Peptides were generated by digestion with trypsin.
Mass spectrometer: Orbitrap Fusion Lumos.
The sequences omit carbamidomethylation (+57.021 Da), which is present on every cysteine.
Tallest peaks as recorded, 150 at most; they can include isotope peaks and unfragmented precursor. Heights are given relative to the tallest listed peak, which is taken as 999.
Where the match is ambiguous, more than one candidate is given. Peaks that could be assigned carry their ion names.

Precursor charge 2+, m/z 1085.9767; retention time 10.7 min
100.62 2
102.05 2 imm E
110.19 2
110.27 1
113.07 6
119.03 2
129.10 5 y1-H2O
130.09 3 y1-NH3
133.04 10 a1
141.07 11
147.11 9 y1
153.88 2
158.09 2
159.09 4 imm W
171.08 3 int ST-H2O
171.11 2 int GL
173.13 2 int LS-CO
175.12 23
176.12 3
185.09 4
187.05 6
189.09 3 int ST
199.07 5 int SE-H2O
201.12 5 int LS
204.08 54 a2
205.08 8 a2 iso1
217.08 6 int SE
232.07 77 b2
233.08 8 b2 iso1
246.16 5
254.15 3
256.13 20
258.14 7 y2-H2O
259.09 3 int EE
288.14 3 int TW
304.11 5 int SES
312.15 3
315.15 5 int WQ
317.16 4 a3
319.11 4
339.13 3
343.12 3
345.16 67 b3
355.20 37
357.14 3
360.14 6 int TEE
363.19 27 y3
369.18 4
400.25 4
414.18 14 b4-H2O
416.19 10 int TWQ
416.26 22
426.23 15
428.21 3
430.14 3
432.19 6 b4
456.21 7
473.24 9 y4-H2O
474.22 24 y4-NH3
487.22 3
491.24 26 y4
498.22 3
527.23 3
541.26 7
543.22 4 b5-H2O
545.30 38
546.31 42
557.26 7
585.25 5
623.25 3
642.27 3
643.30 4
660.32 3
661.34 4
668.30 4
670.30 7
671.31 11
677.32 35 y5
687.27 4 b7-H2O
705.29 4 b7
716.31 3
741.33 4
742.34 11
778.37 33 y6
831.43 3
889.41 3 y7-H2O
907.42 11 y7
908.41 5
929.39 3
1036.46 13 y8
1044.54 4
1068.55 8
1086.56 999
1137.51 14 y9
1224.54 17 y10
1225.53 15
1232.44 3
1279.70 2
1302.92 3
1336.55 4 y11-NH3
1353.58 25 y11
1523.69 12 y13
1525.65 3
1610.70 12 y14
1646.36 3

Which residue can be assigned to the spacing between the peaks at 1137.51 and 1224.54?
gap=87.03; residue=serine (S); residue mass=87.03

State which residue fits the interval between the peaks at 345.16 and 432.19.
The spacing of 87.03 matches serine (S), whose residue mass is 87.03.

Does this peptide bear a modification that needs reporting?
None to report.

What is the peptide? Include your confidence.
CALSESGLESTEETWQSEK (confident)

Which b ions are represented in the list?
b2, b3, b4 and b7.

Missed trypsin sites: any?
No missed sites.

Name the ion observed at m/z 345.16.
m/z 345.16 is identified as b3, representing the first 3 residues (CAL), charge 1+.